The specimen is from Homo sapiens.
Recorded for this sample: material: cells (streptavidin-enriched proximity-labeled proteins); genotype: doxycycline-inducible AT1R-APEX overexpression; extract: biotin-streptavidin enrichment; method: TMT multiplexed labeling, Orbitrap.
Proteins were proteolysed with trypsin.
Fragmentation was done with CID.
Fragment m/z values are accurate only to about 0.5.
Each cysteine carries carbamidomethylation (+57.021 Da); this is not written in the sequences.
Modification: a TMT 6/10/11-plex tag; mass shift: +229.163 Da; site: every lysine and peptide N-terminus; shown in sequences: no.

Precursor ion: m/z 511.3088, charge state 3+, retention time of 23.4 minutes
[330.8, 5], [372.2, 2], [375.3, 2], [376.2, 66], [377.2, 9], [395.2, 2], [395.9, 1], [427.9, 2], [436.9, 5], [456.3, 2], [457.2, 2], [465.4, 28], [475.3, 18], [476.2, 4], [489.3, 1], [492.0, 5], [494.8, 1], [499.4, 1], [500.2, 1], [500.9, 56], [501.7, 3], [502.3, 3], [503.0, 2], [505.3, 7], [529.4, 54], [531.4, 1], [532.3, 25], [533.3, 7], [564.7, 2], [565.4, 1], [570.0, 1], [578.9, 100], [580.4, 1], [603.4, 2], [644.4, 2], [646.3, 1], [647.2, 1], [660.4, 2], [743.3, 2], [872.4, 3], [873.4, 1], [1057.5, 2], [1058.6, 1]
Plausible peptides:
1. TIAEVEGAGVK, probability 0.99
Calculated mass: 1530.9023 Da | Share of listed intensity explained: 91% | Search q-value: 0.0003 | From protein: Arrestin domain-containing protein 1 (ARRDC1, Q8N5I2) | Residues: 221-231 | Protein's organism: Homo sapiens
Assignments: 330.8 y5++ | 376.2 y1+ | 377.2 y1+ 13C | 436.9 b6++ | 456.3 b7-H2O++ | 465.4 b7++ | 475.3 y2+ | 476.2 y2+ 13C | 500.9 b8++ | 505.3 precursor-H2O+++ | 529.4 b9++ | 532.3 y3+ | 533.3 y3+ 13C | 578.9 b10++ | 644.4 b4+ | 660.4 y5+ | 743.3 b5+ | 872.4 b6+ | 873.4 b6+ 13C | 1057.5 b9+ | 1058.6 b9+ 13C